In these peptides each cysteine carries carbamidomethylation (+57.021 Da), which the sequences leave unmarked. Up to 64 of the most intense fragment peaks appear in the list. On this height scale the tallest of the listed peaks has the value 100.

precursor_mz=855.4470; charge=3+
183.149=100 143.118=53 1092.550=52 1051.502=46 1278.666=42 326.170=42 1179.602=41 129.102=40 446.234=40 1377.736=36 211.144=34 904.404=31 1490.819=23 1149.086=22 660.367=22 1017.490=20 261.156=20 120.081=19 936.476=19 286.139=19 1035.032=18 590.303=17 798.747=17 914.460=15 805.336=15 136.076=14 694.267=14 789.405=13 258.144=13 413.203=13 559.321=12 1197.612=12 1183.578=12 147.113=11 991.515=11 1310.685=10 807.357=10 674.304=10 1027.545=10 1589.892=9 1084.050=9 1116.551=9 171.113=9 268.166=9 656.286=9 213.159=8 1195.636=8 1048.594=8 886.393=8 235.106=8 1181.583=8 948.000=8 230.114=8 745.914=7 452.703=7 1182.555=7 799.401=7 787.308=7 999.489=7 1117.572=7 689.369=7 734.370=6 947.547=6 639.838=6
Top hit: GIPLDSSSSMVIVVKDFETIGQNK (confidence 0.99)
Monoisotopic mass: 2563.3204 Da; Bond coverage: 19 of 23; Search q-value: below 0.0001; Species: Mus musculus; Neutral mass: 2563.319 Da; Order taken from the database: G1-I2, S8-M10, G21-Q22
Interpreted peaks:
183.149=100 [IP-CO internal] 143.118=53 [a_2] 1092.550=52 [y_20²⁺] 1051.502=46 [y_9] 1278.666=42 [y_11] 326.170=42 [PLD internal] 1179.602=41 [y_10] 129.102=40 [y_1-H2O] 446.234=40 [y_4] 1377.736=36 [y_12] 211.144=34 [IP internal] 904.404=31 [unassigned] 1490.819=23 [y_13] 1149.086=22 [y_21²⁺] 660.367=22 [y_6] 1017.490=20 [unassigned] 261.156=20 [y_2] 120.081=19 [imm. F] 936.476=19 [y_8] 286.139=19 [unassigned] 1035.032=18 [y_19²⁺] 590.303=17 [y_10²⁺] 798.747=17 [y_22³⁺] 914.460=15 [unassigned] 805.336=15 [unassigned] 136.076=14 [unassigned] 694.267=14 [unassigned] 789.405=13 [y_7] 258.144=13 [unassigned] 413.203=13 [PLDS internal] 559.321=12 [y_5] 1197.612=12 [y_22²⁺] 1183.578=12 [unassigned] 147.113=11 [y_1] 991.515=11 [y_18²⁺] 1310.685=10 [unassigned] 807.357=10 [unassigned] 674.304=10 [unassigned] 1027.545=10 [unassigned] 1589.892=9 [y_14] 1084.050=9 [unassigned] 1116.551=9 [unassigned] 171.113=9 [b_2] 268.166=9 [b_3] 656.286=9 [unassigned] 213.159=8 [VI internal] 1195.636=8 [unassigned] 1048.594=8 [unassigned] 886.393=8 [unassigned] 235.106=8 [unassigned] 1181.583=8 [unassigned] 948.000=8 [y_17²⁺] 230.114=8 [unassigned] 745.914=7 [y_13²⁺] 452.703=7 [unassigned] 1182.555=7 [unassigned] 799.401=7 [unassigned] 787.308=7 [unassigned] 999.489=7 [unassigned] 1117.572=7 [unassigned] 689.369=7 [y_12²⁺] 734.370=6 [unassigned] 947.547=6 [unassigned] 639.838=6 [y_11²⁺]

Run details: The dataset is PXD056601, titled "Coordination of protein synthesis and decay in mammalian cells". Source organism: Mus musculus. Digested with trypsin. Fragment spectra were generated by HCD and measured on Orbitrap Exploris 480.